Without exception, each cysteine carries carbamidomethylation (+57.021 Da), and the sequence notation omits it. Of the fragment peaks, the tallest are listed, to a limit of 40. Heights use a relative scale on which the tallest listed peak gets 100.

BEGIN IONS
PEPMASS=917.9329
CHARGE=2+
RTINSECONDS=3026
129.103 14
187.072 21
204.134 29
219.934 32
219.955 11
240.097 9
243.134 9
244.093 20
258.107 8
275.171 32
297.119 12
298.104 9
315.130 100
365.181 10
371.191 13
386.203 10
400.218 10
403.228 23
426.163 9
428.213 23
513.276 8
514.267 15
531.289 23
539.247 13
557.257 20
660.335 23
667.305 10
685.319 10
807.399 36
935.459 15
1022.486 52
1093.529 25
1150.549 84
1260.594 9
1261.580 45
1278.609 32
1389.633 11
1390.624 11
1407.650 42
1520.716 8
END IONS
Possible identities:
- ADQLEQGASQFEQQAGK (99%)
PTMs: none; Molecular formula: C76H119N23O30; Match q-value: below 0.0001; Species: Drosophila melanogaster; Order not shown by the fragments: A1-D2, G16-K17
Peaks accounted for:
mz,ion
315.130,b3+
1150.549,y11+
1022.486,y9+
1261.580,y12-NH3+
1407.650,y13+
807.399,y7+
275.171,y3+
1278.609,y12+
204.134,y2+
1093.529,y10+
403.228,y4+
660.335,y6+
428.213,b4+
531.289,y5+
187.072,b2+
244.093,internal DQ
557.257,b5+
935.459,y8+
514.267,y5-NH3+
129.103,y1-H2O+
539.247,b5-H2O+
371.191,internal QLE
297.119,b3-H2O+
1390.624,y13-NH3+
1389.633,y13-H2O+
386.203,y4-NH3+
400.218,a4+
685.319,b6+
667.305,b6-H2O+
240.097,internal EQ-H2O
1260.594,y12-H2O+
243.134,internal LE
298.104,b3-NH3+
258.107,internal EQ

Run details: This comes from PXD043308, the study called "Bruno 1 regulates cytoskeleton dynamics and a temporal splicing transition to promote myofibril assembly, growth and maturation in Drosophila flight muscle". Species: Drosophila melanogaster. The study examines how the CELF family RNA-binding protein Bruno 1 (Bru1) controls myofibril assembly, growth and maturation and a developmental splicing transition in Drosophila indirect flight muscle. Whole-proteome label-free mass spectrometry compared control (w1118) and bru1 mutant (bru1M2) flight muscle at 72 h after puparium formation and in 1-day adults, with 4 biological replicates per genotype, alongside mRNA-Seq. Sample details: material: flight muscle. Proteolysis was carried out with trypsin. Fragmentation by HCD; spectra measured on Q Exactive HF.